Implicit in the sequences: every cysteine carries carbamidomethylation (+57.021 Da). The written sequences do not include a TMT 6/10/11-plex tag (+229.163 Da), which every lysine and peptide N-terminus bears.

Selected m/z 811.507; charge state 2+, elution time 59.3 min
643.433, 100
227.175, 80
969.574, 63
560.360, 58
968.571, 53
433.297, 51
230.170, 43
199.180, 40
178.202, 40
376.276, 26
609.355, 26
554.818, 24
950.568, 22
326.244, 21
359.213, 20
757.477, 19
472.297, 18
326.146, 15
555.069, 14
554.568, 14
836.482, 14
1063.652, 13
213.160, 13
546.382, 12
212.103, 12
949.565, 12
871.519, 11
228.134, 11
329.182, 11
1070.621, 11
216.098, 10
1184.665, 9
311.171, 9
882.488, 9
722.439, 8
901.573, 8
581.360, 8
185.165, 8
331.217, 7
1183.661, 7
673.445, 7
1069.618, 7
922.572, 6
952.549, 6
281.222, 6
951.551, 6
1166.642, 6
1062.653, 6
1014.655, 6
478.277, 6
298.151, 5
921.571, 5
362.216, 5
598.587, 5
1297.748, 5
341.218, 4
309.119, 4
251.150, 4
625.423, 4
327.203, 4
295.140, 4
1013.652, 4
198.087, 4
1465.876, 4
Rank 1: ELHINLIPSK, probability 0.99
Modifications: only the fixed ones
Elemental formula: C69[13C]8H130N16[15N]2O19
Calculated mass: 1620.9969 Da
Intensity explained: 24%
Cleavages seen: 8 of 9
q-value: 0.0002
Taxon: Mus musculus
Order taken from the database: P8-S9
Explained peaks: 376.276 -> y(1); 560.360 -> y(3); 673.445 -> y(4); 1013.652 -> y(7); 359.213 -> b(1); 472.297 -> b(2); 609.355 -> b(3); 722.439 -> b(4); 836.482 -> b(5); 949.565 -> b(6); 1062.653 -> b(7); 331.217 -> a(1); 581.360 -> a(3); 921.571 -> a(6); 230.170 -> whole tag

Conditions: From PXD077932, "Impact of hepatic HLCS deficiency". Organism of origin: Mus musculus. Experimental condition: run type: fraction series; material: liver; genotype: Hlcs floxed; time: 24 h fasted; tmt mix: eGFP-injected control and iCre-injected Hlcs liver knockout; fraction: 11. Proteins were proteolysed with trypsin. Fragment spectra were generated by HCD and measured on Orbitrap Fusion Lumos.